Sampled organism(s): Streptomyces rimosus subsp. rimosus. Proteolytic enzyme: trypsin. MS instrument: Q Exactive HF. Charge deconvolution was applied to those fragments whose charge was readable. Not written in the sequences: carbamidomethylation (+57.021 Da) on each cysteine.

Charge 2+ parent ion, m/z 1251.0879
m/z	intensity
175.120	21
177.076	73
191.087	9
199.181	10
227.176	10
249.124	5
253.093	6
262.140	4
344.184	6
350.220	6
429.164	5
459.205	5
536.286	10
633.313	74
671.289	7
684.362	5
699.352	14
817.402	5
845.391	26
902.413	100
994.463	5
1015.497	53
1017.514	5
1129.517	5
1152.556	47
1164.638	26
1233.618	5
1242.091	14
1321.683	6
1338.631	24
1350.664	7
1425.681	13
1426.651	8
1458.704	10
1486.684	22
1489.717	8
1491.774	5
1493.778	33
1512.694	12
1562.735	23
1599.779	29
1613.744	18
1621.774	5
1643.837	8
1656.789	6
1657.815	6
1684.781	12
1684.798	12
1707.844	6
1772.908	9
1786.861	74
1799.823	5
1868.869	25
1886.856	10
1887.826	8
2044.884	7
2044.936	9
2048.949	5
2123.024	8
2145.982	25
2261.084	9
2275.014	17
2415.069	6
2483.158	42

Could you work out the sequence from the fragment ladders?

In neutral form, the 2+ precursor at m/z 1251.0879 has a mass of 2500.161 Da.

y series, C-terminal residue first, counted from water plus a proton (19.018):
y1 175.120: +156.102 = R
y ion 633.313: +458.193 = a gap, left open
y ion 845.391: +212.078 = possibly D + P
y ion 902.413: +57.022 = G
y ion 1015.497: +113.084 = L/I
y ion 1152.556: +137.059 = H
y ion 1338.631: +186.075 = W
y ion 1425.681: +87.050 = S
y ion 1512.694: +87.013 = S
y ion 1613.744: +101.050 = T
y ion 1684.781: +71.037 = A
y ion 1799.823: +115.042 = D
y ion 1886.856: +87.033 = S
y ion 2044.936: +158.080 = possibly A + S, or G + T
y ion 2145.982: +101.046 = T
y ion 2275.014: +129.032 = E
From the last y ion to the whole peptide (MH+): 226.15 = a gap consistent with L/I + L/I

Stepping through the b ions from the N-terminus, beginning from a proton (1.007):
b2 227.176: +226.169 = a gap consistent with L/I + L/I
b ion 817.402: +590.226 = a gap, left open
b ion 1486.684: +669.282 = a gap, left open
b ion 1599.779: +113.095 = L/I
b ion 1656.789: +57.010 = G
b ion 1868.869: +212.080 = possibly D + P

These steps get as far as (226.169 Da)ET(158.080 Da)SDATSSWHLG(212.080 Da)(458.193 Da)R, leaving the gaps open. Any L could be I.

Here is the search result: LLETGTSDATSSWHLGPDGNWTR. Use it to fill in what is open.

LL accounts for the 226.169 gap (calc. 226.168).
GT accounts for the 158.080 gap (calc. 158.069).
PD accounts for the 212.080 gap (calc. 212.080).
GNWT accounts for the 458.193 gap (calc. 458.191).
Its calculated mass is 2500.162 Da, and the precursor gives 2500.161.

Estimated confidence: 0.99
Peak identities: 175.120 = y1 +R, 633.313 = y5, 845.391 = y7 +PD, 902.413 = y8 +G, 1015.497 = y9 +L, 1152.556 = y10 +H, 1338.631 = y11 +W, 1425.681 = y12 +S, 1512.694 = y13 +S, 1613.744 = y14 +T, 1684.781 = y15 +A, 1799.823 = y16 +D, 1886.856 = y17 +S, 994.463 = y18^2 +T, 2044.936 = y19 +G, 2145.982 = y20 +T, 2275.014 = y21 +E, 227.176 = b2 +LL, 817.402 = b8, 1486.684 = b14, 1599.779 = b15 +L, 1656.789 = b16 +G, 1868.869 = b18 +PD, 684.362 = b7-18, 199.181 = a2, 1242.091 = precursor-18^2, 344.184 = int LET